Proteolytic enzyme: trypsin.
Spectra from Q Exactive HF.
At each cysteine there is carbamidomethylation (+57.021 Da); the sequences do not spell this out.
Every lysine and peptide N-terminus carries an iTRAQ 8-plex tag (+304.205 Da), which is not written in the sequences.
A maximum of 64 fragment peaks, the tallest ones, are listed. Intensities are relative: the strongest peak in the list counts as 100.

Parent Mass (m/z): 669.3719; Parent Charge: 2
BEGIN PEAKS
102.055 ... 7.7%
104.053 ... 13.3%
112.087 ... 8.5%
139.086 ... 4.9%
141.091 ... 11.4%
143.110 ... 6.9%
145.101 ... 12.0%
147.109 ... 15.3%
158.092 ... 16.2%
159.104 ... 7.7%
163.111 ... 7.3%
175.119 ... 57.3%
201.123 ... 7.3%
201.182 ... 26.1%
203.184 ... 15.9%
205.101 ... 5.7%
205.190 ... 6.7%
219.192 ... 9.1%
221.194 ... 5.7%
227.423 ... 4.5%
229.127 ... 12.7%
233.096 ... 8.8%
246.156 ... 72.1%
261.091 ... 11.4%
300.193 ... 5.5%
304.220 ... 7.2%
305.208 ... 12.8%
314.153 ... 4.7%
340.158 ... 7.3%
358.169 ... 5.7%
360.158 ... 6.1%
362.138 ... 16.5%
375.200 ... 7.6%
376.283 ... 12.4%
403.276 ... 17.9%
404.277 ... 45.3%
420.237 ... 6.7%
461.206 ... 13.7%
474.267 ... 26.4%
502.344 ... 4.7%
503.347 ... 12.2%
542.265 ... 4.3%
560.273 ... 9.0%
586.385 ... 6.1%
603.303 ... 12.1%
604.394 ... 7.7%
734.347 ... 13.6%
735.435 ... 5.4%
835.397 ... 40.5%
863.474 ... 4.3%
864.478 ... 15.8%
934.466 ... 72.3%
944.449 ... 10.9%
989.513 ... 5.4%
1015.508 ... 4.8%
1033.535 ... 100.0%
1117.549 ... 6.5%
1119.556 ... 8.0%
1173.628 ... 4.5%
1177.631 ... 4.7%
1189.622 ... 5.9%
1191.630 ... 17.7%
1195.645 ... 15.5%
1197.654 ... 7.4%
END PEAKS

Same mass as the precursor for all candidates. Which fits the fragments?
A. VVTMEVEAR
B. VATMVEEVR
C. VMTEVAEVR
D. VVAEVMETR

A - VVTMEVEAR.

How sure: near certain, 99%
What each peak is:
| m/z | ion |
|---|---|
| 102.055 | Imm-E |
| 104.053 | Imm-M |
| 112.087 | Imm-R-NH3 |
| 158.092 | y1-NH3 |
| 175.119 | y1 |
| 201.123 | int(VT) |
| 205.101 | int(TM-CO) |
| 229.127 | y2-NH3 |
| 233.096 | int(TM) |
| 246.156 | y2 |
| 261.091 | int(ME) |
| 358.169 | y3-NH3 |
| 360.158 | int(MEV) |
| 362.138 | int(TME) |
| 375.200 | y3 |
| 376.283 | a1 |
| 404.277 | b1 |
| 461.206 | int(VTME) |
| 474.267 | y4 |
| 503.347 | b2 |
| 586.385 | b3-H2O |
| 603.303 | y5 |
| 604.394 | b3 |
| 734.347 | y6 |
| 735.435 | b4 |
| 835.397 | y7 |
| 864.478 | b5 |
| 934.466 | y8 |